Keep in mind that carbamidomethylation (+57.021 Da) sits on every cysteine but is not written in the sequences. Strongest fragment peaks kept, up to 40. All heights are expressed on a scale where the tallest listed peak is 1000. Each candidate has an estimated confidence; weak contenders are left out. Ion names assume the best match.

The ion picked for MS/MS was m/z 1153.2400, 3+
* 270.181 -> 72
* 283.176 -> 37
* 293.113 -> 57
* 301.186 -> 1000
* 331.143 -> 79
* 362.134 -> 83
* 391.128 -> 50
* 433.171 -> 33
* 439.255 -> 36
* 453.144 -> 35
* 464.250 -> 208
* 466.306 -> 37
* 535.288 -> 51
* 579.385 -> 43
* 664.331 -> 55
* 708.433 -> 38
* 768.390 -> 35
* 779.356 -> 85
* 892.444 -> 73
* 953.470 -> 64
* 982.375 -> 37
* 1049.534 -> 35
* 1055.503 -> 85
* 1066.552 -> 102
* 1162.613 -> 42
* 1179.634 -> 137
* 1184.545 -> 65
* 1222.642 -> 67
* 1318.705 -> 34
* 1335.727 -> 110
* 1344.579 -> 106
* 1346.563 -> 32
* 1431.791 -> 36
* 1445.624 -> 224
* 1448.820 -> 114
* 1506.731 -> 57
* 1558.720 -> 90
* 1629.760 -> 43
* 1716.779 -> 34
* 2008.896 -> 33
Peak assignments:
270.181: b3
283.176: y3-H2O
293.113: YE internal
301.186: y3
391.128: TCE internal
439.255: PVLE internal
453.144: CEY internal
464.250: y4
466.306: b5
535.288: y5
579.385: b6
664.331: y6
708.433: b7
779.356: y7
892.444: y8
1055.503: y9
1184.545: y10
1222.642: b12
1318.705: b13-NH3
1335.727: b13
1344.579: y11
1431.791: b14-NH3
1445.624: y12
1448.820: b14
1558.720: y13
1629.760: y14
1716.779: y15
2008.896: y17
Likeliest peptide: GLVPVLENSQGQLIYESAITCEYLDEAYPGK isolated at M+1, 90%
Modified residues: only the fixed ones; Elemental formula: C154H238N36O52S; Calculated mass: 3455.6807 Da; Matched intensity: 80%; Bond coverage: 20 of 30; Protein match: Glutathione S-transferase omega-1 (GSTO1, P78417); Observed mass: 3456.698 Da (M+1 peak); Residues the ladder does not order: G1-V3, P4-V5, N8-Q12, Y15-E16, P29-K31

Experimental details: The sample analysed here came from Homo sapiens. Recorded for this sample: strain: OVISE; material: cultured cells; genotype: ARID1A mutant with tet-inducible wild-type ARID1A; treatment: doxycycline (ARID1A induction); dose: 1 µg/ml; time: 96 h; medium: RPMI 1640 with 10% fetal calf serum. Fragmented by HCD.